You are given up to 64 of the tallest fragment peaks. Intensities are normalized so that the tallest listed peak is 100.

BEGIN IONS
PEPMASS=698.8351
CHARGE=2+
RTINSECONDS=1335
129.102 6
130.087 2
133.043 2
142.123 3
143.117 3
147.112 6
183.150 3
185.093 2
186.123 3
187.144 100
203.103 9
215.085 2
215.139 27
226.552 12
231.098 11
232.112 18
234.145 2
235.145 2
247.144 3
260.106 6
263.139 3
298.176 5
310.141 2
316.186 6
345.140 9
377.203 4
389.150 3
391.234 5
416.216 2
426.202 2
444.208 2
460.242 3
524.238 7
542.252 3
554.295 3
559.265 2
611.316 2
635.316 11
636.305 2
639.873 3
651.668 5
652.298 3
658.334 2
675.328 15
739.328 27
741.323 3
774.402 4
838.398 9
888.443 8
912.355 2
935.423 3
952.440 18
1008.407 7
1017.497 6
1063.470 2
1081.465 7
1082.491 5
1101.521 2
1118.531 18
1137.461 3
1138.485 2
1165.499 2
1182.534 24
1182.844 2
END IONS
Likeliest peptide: TITENVSQM[Oxidation]TEK
Conf.: 0.99
Mods: oxidation on M9 | Monoisotopic mass: 1395.6552 Da | Error: +0.3 ppm | Bond coverage: 9 of 11 | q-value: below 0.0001 | Precursor neutral mass: 1395.656 Da | Order not shown by the fragments: T1-I2, T10-E11
Ions assigned: 129.102 [y_1-H2O], 130.087 [y_1-NH3], 147.112 [y_1], 187.144 [a_2], 203.103 [internal TE-CO], 215.139 [b_2], 231.098 [internal TE], 298.176 [b_3-H2O], 316.186 [b_3], 345.140 [internal TEN], 377.203 [y_3], 444.208 [internal TENV], 460.242 [y_4-CH4SO], 524.238 [y_4], 559.265 [b_5], 652.298 [y_5], 658.334 [b_6], 675.328 [y_6-CH4SO], 739.328 [y_6], 774.402 [y_7-CH4SO], 838.398 [y_7], 888.443 [y_8-CH4SO], 935.423 [y_8-NH3], 952.440 [y_8], 1063.470 [y_9-H2O], 1118.531 [y_10-CH4SO], 1165.499 [y_10-NH3], 1182.534 [y_10]

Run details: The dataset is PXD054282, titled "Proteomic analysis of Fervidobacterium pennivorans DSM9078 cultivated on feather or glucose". The biological material was derived from Fervidobacterium pennivorans DSM 9078. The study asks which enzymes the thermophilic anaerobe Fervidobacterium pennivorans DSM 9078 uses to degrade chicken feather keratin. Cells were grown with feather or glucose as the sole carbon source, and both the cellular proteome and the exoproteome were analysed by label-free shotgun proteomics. Sample conditions: strain: DSM 9078; genome: CP003260. Proteolysis was carried out with trypsin. Mass spectrometer used: Orbitrap Exploris 480.